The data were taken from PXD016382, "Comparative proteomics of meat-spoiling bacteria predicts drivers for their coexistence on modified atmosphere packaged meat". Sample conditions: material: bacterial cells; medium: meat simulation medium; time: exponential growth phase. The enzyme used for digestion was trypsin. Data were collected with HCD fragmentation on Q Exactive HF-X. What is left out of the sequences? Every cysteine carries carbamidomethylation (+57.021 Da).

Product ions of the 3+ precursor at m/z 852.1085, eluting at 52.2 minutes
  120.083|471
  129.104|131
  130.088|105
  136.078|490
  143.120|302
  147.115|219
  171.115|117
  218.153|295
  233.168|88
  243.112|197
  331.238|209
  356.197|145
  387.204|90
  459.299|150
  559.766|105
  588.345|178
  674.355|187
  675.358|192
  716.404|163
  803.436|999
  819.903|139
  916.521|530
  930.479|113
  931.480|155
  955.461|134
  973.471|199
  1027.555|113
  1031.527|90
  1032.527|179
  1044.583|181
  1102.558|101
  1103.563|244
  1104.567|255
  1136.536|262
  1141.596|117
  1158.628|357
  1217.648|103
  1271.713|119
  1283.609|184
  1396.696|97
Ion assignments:
y1 +K: 147.12
y2 +A: 218.15
y3 +L: 331.24
y4 +Q: 459.30
y5 +E: 588.35
y6 +Q: 716.40
y7 +S: 803.44
y8 +L: 916.52
y9 +Q: 1044.58
y10 +N: 1158.63
y11 +L: 1271.71
b2 +GI: 171.12
b9: 973.47
b10 +Y: 1136.54
b11 +F: 1283.61
b12 +L: 1396.70
b14^2 +NQ: 819.90
y1-18: 129.10
y1-17: 130.09
y9-17: 1027.56
y10-17: 1141.60
b9-18: 955.46
b10-18^2: 559.77
a2: 143.12
NQ internal: 243.11
LNQ internal: 356.20
imm. F: 120.08
imm. Y: 136.08
Sequence: GIDTNKDQTYFLNQLSQEQLAK - 0.99
Molecular formula: C111H176N30O39
Monoisotopic mass: 2553.2711 Da
Explained intensity: 79%
Bond coverage: 14 of 21
Protein match: tRNA-specific 2-thiouridylase MnmA (mnmA, A0A5F0N084)
Taxon: Carnobacterium divergens
Precursor neutral mass: 2553.304 Da
Order not shown by the fragments: G1-I2, D3-T9
Another precursor seems to contribute: VLSWLATGAQPSDTVR [z=2] - y6 674.36, y9 930.48, y10 1031.53, y11 1102.56